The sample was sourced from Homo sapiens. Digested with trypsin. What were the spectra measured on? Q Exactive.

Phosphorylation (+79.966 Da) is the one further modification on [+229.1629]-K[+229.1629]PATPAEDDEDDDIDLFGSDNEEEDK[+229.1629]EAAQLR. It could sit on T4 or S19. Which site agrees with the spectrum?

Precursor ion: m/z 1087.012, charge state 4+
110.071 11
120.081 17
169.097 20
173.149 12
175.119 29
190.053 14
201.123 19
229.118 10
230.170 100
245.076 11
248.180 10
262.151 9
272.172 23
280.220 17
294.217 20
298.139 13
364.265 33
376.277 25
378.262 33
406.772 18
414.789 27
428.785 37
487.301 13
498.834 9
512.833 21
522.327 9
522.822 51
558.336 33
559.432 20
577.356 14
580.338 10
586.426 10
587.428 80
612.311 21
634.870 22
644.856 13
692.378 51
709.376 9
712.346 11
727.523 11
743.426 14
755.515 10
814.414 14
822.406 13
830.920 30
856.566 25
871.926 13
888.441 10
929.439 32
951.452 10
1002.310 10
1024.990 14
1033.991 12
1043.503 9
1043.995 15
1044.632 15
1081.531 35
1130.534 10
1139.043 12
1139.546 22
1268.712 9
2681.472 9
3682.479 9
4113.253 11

A modification at S19 accounts for b4^2 at 428.785, b9^2 at 692.378 and b13^2 at 929.439, whereas one at T4 does not. The modification is placed on S19, which gives [+229.1629]-K[+229.1629]PATPAEDDEDDDIDLFGS[+79.9663]DNEEEDK[+229.1629]EAAQLR.

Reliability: confident, 99%
Peak assignments: cleaved tag = 230.170 | b1 = 587.428 | b9^2 = 692.378 | y7^2 = 522.822 | b4^2 = 428.785 | y17-98^2 = 1081.531 | b3^2 = 378.262 | y5 = 558.336 | b13^2 = 929.439 | y12^2 = 830.920 | y1 = 175.119 | b4 = 856.566 | b8^2 = 634.870 | y18-98^2 13C = 1139.546 | b6^2 = 512.833 | internal-PA = 169.097 | a1 = 559.432 | b1^2 = 294.217 | internal-DI-28 = 201.123 | F immonium = 120.081 | y7 = 1044.632 | y16-98^2 = 1024.990 | b7^2 = 577.356 | b11^2 = 814.414 | y12-17^2 = 822.406 | internal-PAE = 298.139 | y9^2 = 644.856 | y4 = 487.301 | b12^2 = 871.926 | y18-98^2 = 1139.043 | internal-ED = 245.076 | a3 = 727.523 | y17^2 = 1130.534 | y15-98^2 = 951.452 | y8^2 = 580.338 | b3 = 755.515 | internal-DI = 229.118 | y13^2 = 888.441 | b8 = 1268.712 | b15^2 = 1043.503 | y10^2 = 709.376